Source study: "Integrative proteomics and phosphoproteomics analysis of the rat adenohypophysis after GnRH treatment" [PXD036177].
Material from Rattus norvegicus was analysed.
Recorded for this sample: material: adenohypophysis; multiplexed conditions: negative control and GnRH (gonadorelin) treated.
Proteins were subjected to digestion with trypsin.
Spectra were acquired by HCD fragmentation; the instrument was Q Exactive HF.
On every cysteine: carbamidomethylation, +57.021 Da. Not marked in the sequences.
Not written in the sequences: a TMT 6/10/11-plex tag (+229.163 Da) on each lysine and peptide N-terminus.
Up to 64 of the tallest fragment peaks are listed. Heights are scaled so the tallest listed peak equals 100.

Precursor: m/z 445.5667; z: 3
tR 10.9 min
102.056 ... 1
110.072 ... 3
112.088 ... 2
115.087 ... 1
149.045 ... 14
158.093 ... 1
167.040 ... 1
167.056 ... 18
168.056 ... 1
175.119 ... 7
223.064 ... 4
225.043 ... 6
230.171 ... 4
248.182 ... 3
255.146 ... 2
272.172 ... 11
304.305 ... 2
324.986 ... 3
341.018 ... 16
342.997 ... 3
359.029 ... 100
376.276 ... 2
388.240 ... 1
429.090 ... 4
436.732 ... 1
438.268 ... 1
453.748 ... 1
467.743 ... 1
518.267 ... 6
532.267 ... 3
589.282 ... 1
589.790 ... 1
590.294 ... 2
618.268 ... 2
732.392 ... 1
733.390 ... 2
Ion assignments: 175.119 (y1), 272.172 (y2), 618.268 (y5), 467.743 (b6^2+), 532.267 (b7^2+), 158.093 (y1-17), 255.146 (y2-17), 102.056 (immonium E), 112.088 (immonium R-17), 230.171 (cleaved tag)
Putative IDs:
1) YRPAGCEPR (high)
Chemical formula: C54[13C]4H92N17[15N]O16S; Precursor mass error: +1.4 ppm; Intensity explained: 15%; Cleavages seen: 4 of 8; Precursor neutral mass: 1333.678 Da